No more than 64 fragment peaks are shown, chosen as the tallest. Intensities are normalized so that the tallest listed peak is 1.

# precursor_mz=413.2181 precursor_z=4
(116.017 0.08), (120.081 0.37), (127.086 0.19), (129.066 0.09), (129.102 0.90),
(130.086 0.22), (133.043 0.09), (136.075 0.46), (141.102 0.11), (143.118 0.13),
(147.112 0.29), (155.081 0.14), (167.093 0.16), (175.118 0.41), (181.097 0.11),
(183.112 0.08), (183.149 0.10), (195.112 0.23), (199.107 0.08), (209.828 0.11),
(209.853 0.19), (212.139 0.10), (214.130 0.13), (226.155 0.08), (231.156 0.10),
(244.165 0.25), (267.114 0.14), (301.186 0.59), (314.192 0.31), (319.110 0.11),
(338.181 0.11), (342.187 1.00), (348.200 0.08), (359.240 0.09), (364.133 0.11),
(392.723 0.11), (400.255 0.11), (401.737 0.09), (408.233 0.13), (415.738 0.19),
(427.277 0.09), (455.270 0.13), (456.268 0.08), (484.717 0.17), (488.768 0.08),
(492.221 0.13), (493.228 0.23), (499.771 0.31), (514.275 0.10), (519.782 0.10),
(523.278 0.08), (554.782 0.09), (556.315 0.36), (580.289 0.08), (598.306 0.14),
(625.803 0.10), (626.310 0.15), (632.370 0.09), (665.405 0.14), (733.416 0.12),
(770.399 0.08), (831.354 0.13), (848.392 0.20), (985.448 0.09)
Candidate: RGQLPLHSSC[Carbamidomethyl]NVGPK [secure]
Formula: C69H116N24O21S
Monoisotopic mass: 1648.8468 Da
Error: -2.1 ppm
Intensity explained: 47%
Bonds covered: 10 of 14
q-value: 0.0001
Protein match: phosphoenolpyruvate carboxykinase (ATP) (TGGT1_289650, A0A125YIU7)
Protein positions: 357-371
Fragment annotation: 129.102 = y1-H2O, 130.086 = y1-NH3, 133.043 = imm C(cam), 147.112 = y1, 214.130 = b2, 226.155 = y2-H2O, 244.165 = y2, 301.186 = y3, 314.192 = a3, 338.181 = internal LHS, 342.187 = b3, 348.200 = internal PLH, 400.255 = y4, 401.737 = b7++, 427.277 = a4, 455.270 = b4, 484.717 = y9-NH3++, 488.768 = b9++, 493.228 = y9++, 625.803 = b11++, 665.405 = b6, 848.392 = y8, 985.448 = y9

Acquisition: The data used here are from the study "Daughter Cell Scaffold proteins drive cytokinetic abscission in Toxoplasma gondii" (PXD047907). Source species: Toxoplasma gondii GT1. The study characterises Daughter Cell Scaffold proteins (DCS1, DCS2, PP2A-B2/DCS3) needed for cytokinetic abscission in Toxoplasma gondii tachyzoites. HA-tagged auxin-degradable strains and the parental Tir1 strain were used in anti-HA co-immunoprecipitations, with input and bound fractions analysed by mass spectrometry to find interacting partners. Conditions of this sample: material: tachyzoites. Peptides were generated by digestion with trypsin. Analysis was carried out on Q Exactive.